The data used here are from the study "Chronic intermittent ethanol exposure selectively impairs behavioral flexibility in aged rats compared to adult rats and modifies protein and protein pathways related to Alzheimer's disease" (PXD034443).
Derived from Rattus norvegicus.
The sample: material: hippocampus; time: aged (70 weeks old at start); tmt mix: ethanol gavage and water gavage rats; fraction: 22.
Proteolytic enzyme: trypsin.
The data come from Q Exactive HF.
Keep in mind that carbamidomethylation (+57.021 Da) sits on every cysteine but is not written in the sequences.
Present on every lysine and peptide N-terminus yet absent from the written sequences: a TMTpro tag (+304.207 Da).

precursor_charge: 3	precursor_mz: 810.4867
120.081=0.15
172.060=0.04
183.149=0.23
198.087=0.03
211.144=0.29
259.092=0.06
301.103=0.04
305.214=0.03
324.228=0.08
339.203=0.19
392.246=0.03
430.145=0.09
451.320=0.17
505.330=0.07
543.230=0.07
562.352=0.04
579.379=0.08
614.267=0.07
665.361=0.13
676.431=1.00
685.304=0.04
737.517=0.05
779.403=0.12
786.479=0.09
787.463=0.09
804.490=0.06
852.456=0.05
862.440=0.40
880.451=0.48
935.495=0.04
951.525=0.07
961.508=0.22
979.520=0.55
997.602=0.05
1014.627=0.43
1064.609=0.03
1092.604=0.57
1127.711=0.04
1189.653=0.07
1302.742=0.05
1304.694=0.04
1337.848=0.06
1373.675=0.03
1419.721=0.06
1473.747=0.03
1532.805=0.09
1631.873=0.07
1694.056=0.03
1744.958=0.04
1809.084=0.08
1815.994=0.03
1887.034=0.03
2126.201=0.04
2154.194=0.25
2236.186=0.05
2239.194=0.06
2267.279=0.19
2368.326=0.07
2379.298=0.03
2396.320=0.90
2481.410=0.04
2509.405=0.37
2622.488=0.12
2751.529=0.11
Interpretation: SLCNTVIPIIPLQPQK
Assignment confidence: very strong, 99%
Mods: only the fixed ones
Bonds covered: 14 of 15
From protein: E3 ubiquitin-protein ligase (Ubr1, D5MTG9)
Residues: 1205-1220
Species: Rattus norvegicus
Order taken from the database: P11-L12
Interpreted peaks: 183.149 (internal-IP-CO), 211.144 (internal-IP), 305.214 (intact tag), 324.228 (internal-IPI), 339.203 (internal-PLQ), 392.246 (b1), 451.320 (y1), 505.330 (b2), 562.352 (y2-NH3), 579.379 (y2), 665.361 (b3), 676.431 (y3), 779.403 (b4), 786.479 (y4-H2O), 787.463 (y4-NH3), 804.490 (y4), 852.456 (a5), 862.440 (b5-H2O), 880.451 (b5), 951.525 (a6), 961.508 (b6-H2O), 979.520 (b6), 997.602 (y6-NH3), 1014.627 (y6), 1064.609 (a7), 1092.604 (b7), 1127.711 (y7), 1189.653 (b8), 1302.742 (b9), 1337.848 (y9)